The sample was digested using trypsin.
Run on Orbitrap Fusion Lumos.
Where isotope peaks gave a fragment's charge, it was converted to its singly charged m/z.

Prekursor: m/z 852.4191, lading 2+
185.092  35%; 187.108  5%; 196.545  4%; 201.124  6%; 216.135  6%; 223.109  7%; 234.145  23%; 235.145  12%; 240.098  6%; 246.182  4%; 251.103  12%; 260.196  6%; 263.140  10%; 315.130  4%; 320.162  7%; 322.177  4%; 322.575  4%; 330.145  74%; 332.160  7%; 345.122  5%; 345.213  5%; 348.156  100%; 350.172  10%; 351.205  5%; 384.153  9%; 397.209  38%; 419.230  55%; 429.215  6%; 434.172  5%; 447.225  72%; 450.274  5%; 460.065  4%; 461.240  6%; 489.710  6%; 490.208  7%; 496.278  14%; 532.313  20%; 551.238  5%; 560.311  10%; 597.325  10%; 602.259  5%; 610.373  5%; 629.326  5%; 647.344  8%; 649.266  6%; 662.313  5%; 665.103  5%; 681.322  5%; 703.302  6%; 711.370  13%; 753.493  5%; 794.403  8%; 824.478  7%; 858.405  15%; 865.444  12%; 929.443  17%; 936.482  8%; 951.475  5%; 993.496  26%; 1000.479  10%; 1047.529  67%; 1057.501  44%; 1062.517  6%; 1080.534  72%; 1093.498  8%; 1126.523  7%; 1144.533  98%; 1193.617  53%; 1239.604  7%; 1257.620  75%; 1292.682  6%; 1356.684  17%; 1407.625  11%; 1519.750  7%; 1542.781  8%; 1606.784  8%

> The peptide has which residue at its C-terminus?
Lysine, written K.

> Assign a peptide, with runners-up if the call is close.
- PSYVLSGAAM[Oxidation]NTVYSK - high

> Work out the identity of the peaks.
b3: 348.156
y11: 1144.533
y12: 1257.620
b3-H2O: 330.145
b4: 447.225
y11-CH4SO: 1080.534
a4: 419.230
y12-CH4SO: 1193.617
y10: 1057.501
y3: 397.209
b2: 185.092
y10-CH4SO: 993.496
y2: 234.145
a5: 532.313
y13: 1356.684
y8: 929.443
y7: 858.405
y4: 496.278
y6: 711.370
int(SY): 251.103
int(YV-CO): 235.145
y8-CH4SO: 865.444
b5: 560.311
y9: 1000.479
y5: 597.325
int(SYV): 350.172
int(YV): 263.140
y9-CH4SO: 936.482
y15-CH4SO: 1542.781
y7-CH4SO: 794.403
y15: 1606.784
b6: 647.344
int(SYV-H2O): 332.160
a3: 320.162
y11-H2O: 1126.523
int(SY-CO): 223.109
y14: 1519.750
y12-H2O: 1239.604
y2-H2O: 216.135
y13-CH4SO: 1292.682
b4-H2O: 429.215
int(LS): 201.124
int(AM[Oxidation]NT): 434.172
b6-H2O: 629.326

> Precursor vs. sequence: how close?
Calc. m/z 852.4191, error 0.0 ppm.